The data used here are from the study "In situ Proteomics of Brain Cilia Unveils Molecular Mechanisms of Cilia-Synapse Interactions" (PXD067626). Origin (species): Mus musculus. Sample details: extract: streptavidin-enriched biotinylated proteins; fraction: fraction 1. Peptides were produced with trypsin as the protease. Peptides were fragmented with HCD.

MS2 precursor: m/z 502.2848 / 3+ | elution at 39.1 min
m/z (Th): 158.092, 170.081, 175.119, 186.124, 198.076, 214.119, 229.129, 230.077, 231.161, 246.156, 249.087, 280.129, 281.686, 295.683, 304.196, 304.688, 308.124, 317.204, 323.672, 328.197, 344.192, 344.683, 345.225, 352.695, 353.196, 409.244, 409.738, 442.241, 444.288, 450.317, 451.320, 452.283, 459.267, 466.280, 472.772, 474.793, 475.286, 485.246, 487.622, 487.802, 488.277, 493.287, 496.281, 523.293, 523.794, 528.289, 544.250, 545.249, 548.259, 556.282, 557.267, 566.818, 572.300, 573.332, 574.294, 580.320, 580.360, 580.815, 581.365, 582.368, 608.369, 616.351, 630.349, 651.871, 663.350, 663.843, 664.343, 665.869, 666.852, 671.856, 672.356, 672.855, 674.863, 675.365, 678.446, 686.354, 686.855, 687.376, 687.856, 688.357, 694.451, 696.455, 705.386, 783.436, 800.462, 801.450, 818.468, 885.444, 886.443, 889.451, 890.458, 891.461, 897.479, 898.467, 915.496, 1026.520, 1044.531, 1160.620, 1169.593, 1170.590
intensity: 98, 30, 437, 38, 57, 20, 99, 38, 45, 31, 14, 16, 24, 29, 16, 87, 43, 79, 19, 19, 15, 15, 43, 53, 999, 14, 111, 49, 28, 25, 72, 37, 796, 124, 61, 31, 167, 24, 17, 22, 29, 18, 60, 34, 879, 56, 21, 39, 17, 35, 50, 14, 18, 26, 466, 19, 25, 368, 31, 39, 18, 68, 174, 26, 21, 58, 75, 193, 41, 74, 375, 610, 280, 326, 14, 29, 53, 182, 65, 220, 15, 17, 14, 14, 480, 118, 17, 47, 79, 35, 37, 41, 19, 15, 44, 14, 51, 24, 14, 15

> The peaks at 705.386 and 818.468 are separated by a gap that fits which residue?
Delta = 113.082; match: leucine or isoleucine (L/I) (residue mass 113.084).

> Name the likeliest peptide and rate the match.
(tmtpro)-STPDLLRDQR, good, 90%

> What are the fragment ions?
158.092 is y1-NH3, 175.119 is y1, 344.192 is y5 2+, 475.286 is b2-H2O, 493.287 is b2, 496.281 is precursor-H2O 3+, 556.282 is y4-H2O, 557.267 is y4-NH3, 574.294 is y4, 665.869 is b9 2+, 687.376 is y5, 705.386 is b4, 783.436 is y6-NH3, 800.462 is y6, 818.468 is b5, 897.479 is y7-H2O, 898.467 is y7-NH3, 915.496 is y7

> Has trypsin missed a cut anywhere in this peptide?
Yes, 1: after R7.

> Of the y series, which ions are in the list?
y1, y4, y5, y6 and y7.

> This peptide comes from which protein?
Cingulin (Cgn, P59242), residues 282 to 291.